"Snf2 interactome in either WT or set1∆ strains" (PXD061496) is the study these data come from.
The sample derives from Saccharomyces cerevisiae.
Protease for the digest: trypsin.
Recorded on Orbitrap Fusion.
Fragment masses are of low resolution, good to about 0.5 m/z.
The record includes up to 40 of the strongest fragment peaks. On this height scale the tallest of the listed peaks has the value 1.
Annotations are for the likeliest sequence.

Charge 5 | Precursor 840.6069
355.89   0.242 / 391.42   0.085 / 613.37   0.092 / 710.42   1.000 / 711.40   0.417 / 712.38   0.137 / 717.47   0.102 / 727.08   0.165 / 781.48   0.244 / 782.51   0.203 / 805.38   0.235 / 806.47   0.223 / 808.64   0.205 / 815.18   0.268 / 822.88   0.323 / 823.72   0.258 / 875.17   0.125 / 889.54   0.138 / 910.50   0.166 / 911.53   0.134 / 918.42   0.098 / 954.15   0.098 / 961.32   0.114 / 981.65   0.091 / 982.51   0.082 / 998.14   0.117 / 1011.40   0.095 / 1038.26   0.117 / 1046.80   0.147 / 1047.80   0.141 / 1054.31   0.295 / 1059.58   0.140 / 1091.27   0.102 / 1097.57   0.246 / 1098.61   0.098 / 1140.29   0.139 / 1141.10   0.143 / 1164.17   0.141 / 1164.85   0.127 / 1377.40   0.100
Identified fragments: 355.89 -> y5++, 391.42 -> y6++, 613.37 -> y4, 710.42 -> y5, 711.40 -> y5 M+1, 781.48 -> y6, 808.64 -> b22+++, 910.50 -> y7, 981.65 -> b18-H2O++, 1038.26 -> b19-H2O++, 1054.31 -> y18++, 1097.57 -> b30+++, 1164.17 -> b32+++
Call: NPFNKPNIETGENHN[+0.9840]GQSISNENDVKPISIEAPQFYR
Estimated probability: 25%
Runners-up: NPFNKPNIETGENHNGQSISNEN[+0.9840]DVKPISIEAPQFYR (confidence 15%); N[+0.9840]PFNKPNIETGENHNGQSISNENDVKPISIEAPQFYR (confidence 10%); NPFN[+0.9840]KPNIETGENHNGQSISNENDVKPISIEAPQFYR (confidence 5%); another sequence or form (confidence 45%)
Positional isomers that this scan does not fully resolve.